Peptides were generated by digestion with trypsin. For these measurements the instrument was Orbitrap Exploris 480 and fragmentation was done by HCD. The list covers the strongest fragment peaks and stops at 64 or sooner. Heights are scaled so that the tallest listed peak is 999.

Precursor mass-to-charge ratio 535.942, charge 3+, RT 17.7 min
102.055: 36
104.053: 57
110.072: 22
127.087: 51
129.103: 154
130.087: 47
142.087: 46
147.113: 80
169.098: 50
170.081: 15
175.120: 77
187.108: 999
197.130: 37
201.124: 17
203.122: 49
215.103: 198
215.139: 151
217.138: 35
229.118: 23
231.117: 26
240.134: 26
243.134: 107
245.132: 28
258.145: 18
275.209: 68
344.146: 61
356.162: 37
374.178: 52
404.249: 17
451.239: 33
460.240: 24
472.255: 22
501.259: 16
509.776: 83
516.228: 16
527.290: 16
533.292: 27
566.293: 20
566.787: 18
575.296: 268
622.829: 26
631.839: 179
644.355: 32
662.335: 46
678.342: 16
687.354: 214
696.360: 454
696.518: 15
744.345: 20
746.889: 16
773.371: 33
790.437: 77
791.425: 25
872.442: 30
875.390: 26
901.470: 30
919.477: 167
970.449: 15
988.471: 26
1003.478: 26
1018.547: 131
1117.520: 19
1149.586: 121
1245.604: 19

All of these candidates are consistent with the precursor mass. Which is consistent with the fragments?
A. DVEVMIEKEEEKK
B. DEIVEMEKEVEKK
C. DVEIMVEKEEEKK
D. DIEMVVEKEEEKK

C, i.e. DVEIMVEKEEEKK. Matching b and y ions: 12 for A, 5 for B, 16 for C and 11 for D.

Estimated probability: 0.99
Peaks accounted for:
m/z 102.055: immonium E
m/z 104.053: immonium M
m/z 129.103: y1-H2O
m/z 130.087: y1-NH3
m/z 147.113: y1
m/z 187.108: a2
m/z 201.124: internal VE-CO
m/z 203.122: internal MV-CO
m/z 215.103: b2
m/z 215.139: internal EI-CO
m/z 217.138: internal IM-CO
m/z 229.118: internal VE
m/z 231.117: internal MV
m/z 243.134: internal EI
m/z 245.132: internal IM
m/z 258.145: y4-H2O 2+
m/z 275.209: y2
m/z 344.146: b3
m/z 356.162: internal EIM-H2O
m/z 374.178: internal EIM
m/z 404.249: y3
m/z 451.239: y7-H2O 2+
m/z 460.240: y7 2+
m/z 501.259: y8-NH3 2+
m/z 509.776: y8 2+
m/z 516.228: internal EKEE
m/z 533.292: y4
m/z 566.293: y9-H2O 2+
m/z 566.787: y9-NH3 2+
m/z 575.296: y9 2+
m/z 622.829: y10-H2O 2+
m/z 631.839: y10 2+
m/z 662.335: y5
m/z 687.354: y11-H2O 2+
m/z 696.360: y11 2+
m/z 790.437: y6
m/z 901.470: y7-H2O
m/z 919.477: y7
m/z 1018.547: y8
m/z 1149.586: y9